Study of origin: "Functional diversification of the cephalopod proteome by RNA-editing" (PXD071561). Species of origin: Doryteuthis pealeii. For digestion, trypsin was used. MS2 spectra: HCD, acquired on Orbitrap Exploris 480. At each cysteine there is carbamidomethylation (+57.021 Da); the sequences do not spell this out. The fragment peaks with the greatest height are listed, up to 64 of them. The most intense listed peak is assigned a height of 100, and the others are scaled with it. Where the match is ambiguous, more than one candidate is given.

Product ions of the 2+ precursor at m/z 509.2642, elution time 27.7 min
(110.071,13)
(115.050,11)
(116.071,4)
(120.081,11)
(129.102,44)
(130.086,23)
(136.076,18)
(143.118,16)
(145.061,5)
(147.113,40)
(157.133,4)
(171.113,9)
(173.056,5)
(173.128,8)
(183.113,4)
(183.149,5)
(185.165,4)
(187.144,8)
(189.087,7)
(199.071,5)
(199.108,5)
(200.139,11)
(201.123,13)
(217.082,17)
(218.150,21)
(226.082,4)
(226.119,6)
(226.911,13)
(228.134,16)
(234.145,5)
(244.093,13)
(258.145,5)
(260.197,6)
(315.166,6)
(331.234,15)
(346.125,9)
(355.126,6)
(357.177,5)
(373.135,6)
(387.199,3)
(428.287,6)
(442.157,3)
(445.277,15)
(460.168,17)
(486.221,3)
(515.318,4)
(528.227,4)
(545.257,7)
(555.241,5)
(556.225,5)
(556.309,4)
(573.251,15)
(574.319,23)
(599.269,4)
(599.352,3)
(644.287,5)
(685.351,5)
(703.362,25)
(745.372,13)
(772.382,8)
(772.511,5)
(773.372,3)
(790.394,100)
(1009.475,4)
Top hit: GGISEENLAK, probability 99%
Mods: none; Molecular formula: C42H72N12O17; Calculated mass: 1016.5138 Da; Error: +0.0 ppm; Bonds covered: 8 of 9; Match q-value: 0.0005; Order taken from the database: none
Explained peaks:
* 147.113 = y1
* 218.150 = y2
* 331.234 = y3
* 445.277 = y4
* 574.319 = y5
* 703.362 = y6
* 790.394 = y7
* 115.050 = b2
* 228.134 = b3
* 315.166 = b4
* 573.251 = b6
* 129.102 = y1-H2O
* 130.086 = y1-NH3
* 201.123 = y2-NH3
* 556.309 = y5-H2O
* 685.351 = y6-H2O
* 772.382 = y7-H2O
* 773.372 = y7-NH3
* 555.241 = b6-H2O
* 200.139 = a3
* 545.257 = a6
* 143.118 = int(GI-CO)
* 171.113 = int(GI)
* 189.087 = int(SE-CO)
* 199.071 = int(SE-H2O)
* 217.082 = int(SE)
* 226.082 = int(EN-H2O)
* 244.093 = int(EN)
* 258.145 = int(GIS)
* 346.125 = int(SEE)
* 355.126 = int(EEN-H2O)
* 357.177 = int(ENL)
* 373.135 = int(EEN)
* 460.168 = int(SEEN)
* 486.221 = int(EENL)